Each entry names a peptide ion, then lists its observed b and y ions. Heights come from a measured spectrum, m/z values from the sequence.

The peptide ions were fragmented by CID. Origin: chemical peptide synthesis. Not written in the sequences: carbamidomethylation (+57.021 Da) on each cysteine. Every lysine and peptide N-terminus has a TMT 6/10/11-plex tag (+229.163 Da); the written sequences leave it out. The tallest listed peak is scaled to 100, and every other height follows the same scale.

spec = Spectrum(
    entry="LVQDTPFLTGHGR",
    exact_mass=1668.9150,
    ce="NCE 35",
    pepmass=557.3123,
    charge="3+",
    msms=[
    (175.119, 2, "y1"),
    (213.614, 1, "y4^2"),
    (232.140, 3, "y2"),
    (264.138, 7, "y5^2"),
    (320.680, 6, "y6^2"),
    (343.254, 10, "b1"),
    (369.199, 8, "y3"),
    (394.214, 2, "y7^2"),
    (426.221, 44, "y4"),
    (442.323, 100, "b2"),
    (493.264, 63, "y9^2"),
    (527.268, 73, "y5"),
    (550.778, 12, "y10^2"),
    (570.381, 19, "b3"),
    (614.807, 3, "y11^2"),
    (640.353, 38, "y6"),
    (664.341, 1, "y12^2"),
    (685.408, 67, "b4"),
    (719.898, 4, "b11^2"),
    (748.409, 3, "b12^2"),
    (786.456, 87, "b5"),
    (787.421, 52, "y7"),
    (884.474, 43, "y8"),
    (1030.577, 14, "b7"),
    (1143.661, 3, "b8")
]
)

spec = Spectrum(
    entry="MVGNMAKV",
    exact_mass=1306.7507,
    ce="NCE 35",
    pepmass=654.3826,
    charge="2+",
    msms=[
    (361.211, 57, "b1"),
    (460.279, 38, "b2"),
    (474.281, 1, "y7^2"),
    (475.344, 22, "y2"),
    (517.301, 15, "b3"),
    (546.381, 30, "y3"),
    (595.843, 100, "b7^2"),
    (631.344, 32, "b4"),
    (677.422, 15, "y4"),
    (762.384, 22, "b5"),
    (791.465, 16, "y5"),
    (833.421, 20, "b6"),
    (848.486, 83, "y6"),
    (947.555, 67, "y7")
]
)

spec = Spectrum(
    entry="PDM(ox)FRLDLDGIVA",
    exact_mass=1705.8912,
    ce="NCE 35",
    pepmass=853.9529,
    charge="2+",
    msms=[
    (442.250, 19, "b2"),
    (559.814, 1, "y10^2"),
    (560.787, 16, "b7^2"),
    (587.340, 2, "y6"),
    (589.285, 2, "b3"),
    (617.329, 4, "b8^2"),
    (674.842, 100, "b9^2"),
    (702.367, 1, "y7"),
    (703.353, 19, "b10^2"),
    (736.354, 5, "b4"),
    (759.895, 54, "b11^2"),
    (809.429, 68, "b12^2"),
    (815.451, 1, "y8"),
    (892.455, 2, "b5"),
    (971.552, 1, "y9"),
    (1005.539, 1, "b6"),
    (1118.620, 2, "y10"),
    (1120.566, 3, "b7"),
    (1265.656, 10, "y11"),
    (1348.677, 1, "b9"),
    (1405.698, 2, "b10"),
    (1518.782, 2, "b11")
]
)

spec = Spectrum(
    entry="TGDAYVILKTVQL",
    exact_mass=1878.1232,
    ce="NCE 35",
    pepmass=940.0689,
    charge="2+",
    msms=[
    (331.218, 2, "b1"),
    (388.239, 3, "b2"),
    (503.266, 73, "b3"),
    (574.303, 13, "b4"),
    (710.434, 50, "b9^2"),
    (737.367, 32, "b5"),
    (746.453, 6, "y11^2"),
    (760.958, 59, "b10^2"),
    (810.492, 70, "b11^2"),
    (817.534, 25, "y5"),
    (836.435, 37, "b6"),
    (874.522, 100, "b12^2"),
    (930.619, 17, "y6"),
    (949.519, 20, "b7"),
    (1043.703, 24, "y7"),
    (1062.603, 20, "b8"),
    (1142.771, 18, "y8"),
    (1305.834, 12, "y9"),
    (1376.871, 58, "y10"),
    (1419.861, 3, "b9"),
    (1491.898, 3, "y11"),
    (1520.909, 1, "b10"),
    (1548.920, 6, "y12"),
    (1619.977, 1, "b11")
]
)

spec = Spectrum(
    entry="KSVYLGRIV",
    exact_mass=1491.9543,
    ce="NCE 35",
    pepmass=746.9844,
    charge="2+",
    msms=[
    (231.170, 2, "y2"),
    (387.271, 8, "y3"),
    (444.293, 5, "y4"),
    (468.800, 10, "b4^2"),
    (525.342, 11, "b5^2"),
    (553.852, 11, "b6^2"),
    (557.377, 4, "y5"),
    (587.428, 15, "b1"),
    (631.903, 100, "b7^2"),
    (674.460, 22, "b2"),
    (688.445, 28, "b8^2"),
    (720.440, 13, "y6"),
    (773.529, 6, "b3"),
    (819.509, 5, "y7"),
    (906.541, 18, "y8"),
    (936.592, 9, "b4"),
    (1049.676, 8, "b5"),
    (1106.697, 5, "b6"),
    (1262.798, 3, "b7")
]
)

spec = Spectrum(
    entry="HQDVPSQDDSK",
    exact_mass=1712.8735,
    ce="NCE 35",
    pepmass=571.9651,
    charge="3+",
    msms=[
    (248.147, 1, "b2^2"),
    (305.661, 10, "b3^2"),
    (355.195, 10, "b4^2"),
    (367.229, 3, "b1"),
    (376.276, 9, "y1"),
    (403.722, 7, "b5^2"),
    (411.214, 3, "y5^2"),
    (447.238, 4, "b6^2"),
    (454.730, 1, "y6^2"),
    (463.308, 15, "y2"),
    (495.288, 6, "b2"),
    (503.256, 100, "y7^2"),
    (511.267, 7, "b7^2"),
    (552.790, 7, "y8^2"),
    (578.335, 8, "y3"),
    (610.315, 10, "b3"),
    (626.294, 12, "b9^2"),
    (669.810, 7, "b10^2"),
    (674.333, 1, "y10^2"),
    (693.362, 17, "y4"),
    (709.383, 74, "b4"),
    (821.420, 3, "y5"),
    (893.468, 3, "b6"),
    (908.452, 4, "y6"),
    (1005.505, 6, "y7")
]
)

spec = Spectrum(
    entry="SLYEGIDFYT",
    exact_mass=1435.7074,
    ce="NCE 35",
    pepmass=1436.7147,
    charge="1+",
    msms=[
    (430.286, 4, "b2"),
    (593.350, 10, "b3"),
    (722.392, 24, "b4"),
    (779.414, 21, "b5"),
    (892.498, 24, "b6"),
    (1007.525, 100, "b7"),
    (1154.593, 54, "b8"),
    (1317.656, 70, "b9")
]
)

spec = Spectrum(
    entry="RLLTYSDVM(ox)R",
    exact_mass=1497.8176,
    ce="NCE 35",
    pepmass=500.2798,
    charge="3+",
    msms=[
    (357.247, 14, "b4^2"),
    (421.223, 29, "y3"),
    (539.808, 100, "b7^2"),
    (589.343, 14, "b8^2"),
    (662.860, 14, "b9^2")
]
)